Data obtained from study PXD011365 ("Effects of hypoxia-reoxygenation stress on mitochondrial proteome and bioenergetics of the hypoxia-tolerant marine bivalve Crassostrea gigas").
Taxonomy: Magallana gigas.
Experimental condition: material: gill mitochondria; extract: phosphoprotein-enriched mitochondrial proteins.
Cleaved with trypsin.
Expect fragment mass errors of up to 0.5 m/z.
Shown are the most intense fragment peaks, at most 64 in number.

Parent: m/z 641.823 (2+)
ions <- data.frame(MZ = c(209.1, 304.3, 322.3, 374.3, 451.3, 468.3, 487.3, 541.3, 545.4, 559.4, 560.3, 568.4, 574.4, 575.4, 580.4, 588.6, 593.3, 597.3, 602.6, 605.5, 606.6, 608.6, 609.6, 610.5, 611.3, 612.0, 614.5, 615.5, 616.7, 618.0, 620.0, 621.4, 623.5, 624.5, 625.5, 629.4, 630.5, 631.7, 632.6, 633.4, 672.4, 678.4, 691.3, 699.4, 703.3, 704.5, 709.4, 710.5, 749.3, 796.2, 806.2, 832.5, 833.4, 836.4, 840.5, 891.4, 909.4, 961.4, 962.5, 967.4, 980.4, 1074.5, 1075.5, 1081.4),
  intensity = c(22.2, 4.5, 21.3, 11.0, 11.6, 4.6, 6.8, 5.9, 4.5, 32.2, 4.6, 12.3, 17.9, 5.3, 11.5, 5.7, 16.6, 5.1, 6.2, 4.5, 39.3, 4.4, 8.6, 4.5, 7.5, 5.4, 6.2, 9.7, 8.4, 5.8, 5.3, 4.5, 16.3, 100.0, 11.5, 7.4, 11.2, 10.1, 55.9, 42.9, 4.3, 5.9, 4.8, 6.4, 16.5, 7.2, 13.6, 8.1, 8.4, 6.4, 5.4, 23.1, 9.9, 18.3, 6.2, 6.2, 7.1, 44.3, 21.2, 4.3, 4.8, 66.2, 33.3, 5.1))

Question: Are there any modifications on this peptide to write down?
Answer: No reportable modification.

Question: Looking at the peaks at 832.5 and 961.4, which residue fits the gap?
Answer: Observed difference: 128.9. Matching residue: glutamate (E). Residue mass: 129.0.

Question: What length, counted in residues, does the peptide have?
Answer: It has 11 residues.

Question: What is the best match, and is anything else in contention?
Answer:
#1 AHLEEESIAQR (secure)

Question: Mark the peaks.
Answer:
mz,ion
374.3,y3
487.3,y4
574.4,y5
703.3,y6
832.5,y7
961.4,y8
1074.5,y9
606.6,y10²⁺
209.1,b2
322.3,b3
451.3,b4
580.4,b5
709.4,b6
796.2,b7
909.4,b8
980.4,b9
304.3,b3-H2O
691.3,b6-H2O
891.4,b8-H2O
632.6,prec-H2O²⁺
575.4,y5 isotope
704.5,y6 isotope
710.5,b6 isotope
833.4,y7 isotope
1075.5,y9 isotope

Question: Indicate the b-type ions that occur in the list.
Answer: b2, b3, b4, b5, b6, b7, b8 and b9.

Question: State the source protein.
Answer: Dolichyl-phosphate beta-glucosyltransferase (A0A8W8LEJ1), residues 216 to 226 (shared; other genes: 3).